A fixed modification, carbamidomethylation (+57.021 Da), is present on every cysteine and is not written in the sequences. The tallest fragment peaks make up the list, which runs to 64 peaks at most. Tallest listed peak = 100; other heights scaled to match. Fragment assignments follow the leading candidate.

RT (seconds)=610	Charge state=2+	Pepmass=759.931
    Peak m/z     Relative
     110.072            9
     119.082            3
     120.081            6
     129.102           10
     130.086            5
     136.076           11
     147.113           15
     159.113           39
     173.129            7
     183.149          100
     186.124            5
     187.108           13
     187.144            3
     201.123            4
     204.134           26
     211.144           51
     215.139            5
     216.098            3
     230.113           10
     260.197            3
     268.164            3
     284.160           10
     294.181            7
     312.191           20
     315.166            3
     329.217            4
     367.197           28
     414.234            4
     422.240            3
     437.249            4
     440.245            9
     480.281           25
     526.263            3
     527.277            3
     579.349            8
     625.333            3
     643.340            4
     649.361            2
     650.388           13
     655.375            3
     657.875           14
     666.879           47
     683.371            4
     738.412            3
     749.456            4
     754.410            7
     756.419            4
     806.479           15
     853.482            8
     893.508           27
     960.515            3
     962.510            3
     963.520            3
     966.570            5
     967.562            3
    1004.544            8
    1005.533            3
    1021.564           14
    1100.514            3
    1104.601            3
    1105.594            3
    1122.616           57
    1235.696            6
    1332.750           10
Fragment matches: {"129.102": "y1-H2O", "130.086": "y1-NH3", "136.076": "immonium Y", "147.113": "y1", "159.113": "a2", "183.149": "internal-PI-CO", "186.124": "y2-H2O", "187.108": "b2", "187.144": "internal-IT-CO", "204.134": "y2", "211.144": "internal-PI", "215.139": "internal-IT", "216.098": "internal-QS", "230.113": "internal-TQ", "284.160": "b3", "294.181": "internal-PIT-H2O", "312.191": "internal-PIT", "315.166": "internal-SGVA", "367.197": "y3", "480.281": "y4", "579.349": "y5", "650.388": "y6", "657.875": "y13-H2O 2+", "666.879": "y13 2+", "749.456": "y7", "806.479": "y8", "893.508": "y9", "1004.544": "y10-NH3", "1021.564": "y10", "1104.601": "y11-H2O", "1105.594": "y11-NH3", "1122.616": "y11", "1235.696": "y12", "1332.750": "y13"}
Proposed peptide: SVPITQSGVAVLYGK [99%]
Elemental formula: C69H115N17O21 | Theoretical neutral mass: 1517.8453 Da | Intensity explained: 83% | Backbone bonds with an ion: 13 of 14 | Precursor neutral mass: 1517.847 Da | Residues whose order the peaks leave open: S1-V2

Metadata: Six edible insect species were profiled by nanoflow LC-MS/MS to build homology-based protein databases and detect allergens. The design compares species rather than treatments. Conditions of this sample: material: dried whole insect powder. Enzyme: trypsin. The mass spectrometer used for acquisition was Q Exactive HF.